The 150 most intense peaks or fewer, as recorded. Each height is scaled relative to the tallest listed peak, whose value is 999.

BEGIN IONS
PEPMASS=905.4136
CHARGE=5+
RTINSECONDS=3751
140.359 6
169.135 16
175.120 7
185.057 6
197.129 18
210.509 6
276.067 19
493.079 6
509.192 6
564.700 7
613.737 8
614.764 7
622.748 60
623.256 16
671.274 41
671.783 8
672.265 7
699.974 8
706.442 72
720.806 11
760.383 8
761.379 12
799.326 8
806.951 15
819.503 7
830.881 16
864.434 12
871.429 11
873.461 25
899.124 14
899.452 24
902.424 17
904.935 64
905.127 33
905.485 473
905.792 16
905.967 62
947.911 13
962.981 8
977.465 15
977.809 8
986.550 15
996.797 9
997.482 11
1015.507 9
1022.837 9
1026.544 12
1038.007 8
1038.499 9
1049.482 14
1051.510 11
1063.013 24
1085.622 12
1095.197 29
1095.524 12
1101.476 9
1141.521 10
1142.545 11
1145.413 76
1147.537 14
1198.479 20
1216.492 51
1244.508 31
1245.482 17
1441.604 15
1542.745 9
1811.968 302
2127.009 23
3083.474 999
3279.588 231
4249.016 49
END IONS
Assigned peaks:
175.120 → y1 +R
760.383 → y6
873.461 → y7 +L
986.550 → y8 +L
1085.622 → y9 +V
1141.521 → y18^2
3083.474 → y27
3279.588 → y29 +PV
276.067 → b2 +C[+57.0215]D
1145.413 → b9
622.748 → b10^2 +V
671.274 → b11^2 +P
720.806 → b12^2 +V
2127.009 → y17-18
564.700 → b9-17^2
613.737 → b10-18^2
169.135 → int(VP-28)
197.129 → int(VP)
Peptide call: C[+57.0215]DTC[+57.0215]SQQHQVPVPGGPVGHSIHC[+57.0215]EVC[+57.0215]DHC[+57.0215]VVLLLDDLER (0.60)

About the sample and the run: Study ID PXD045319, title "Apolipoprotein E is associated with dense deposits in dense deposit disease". This sample is of Homo sapiens origin. The sample was digested using trypsin.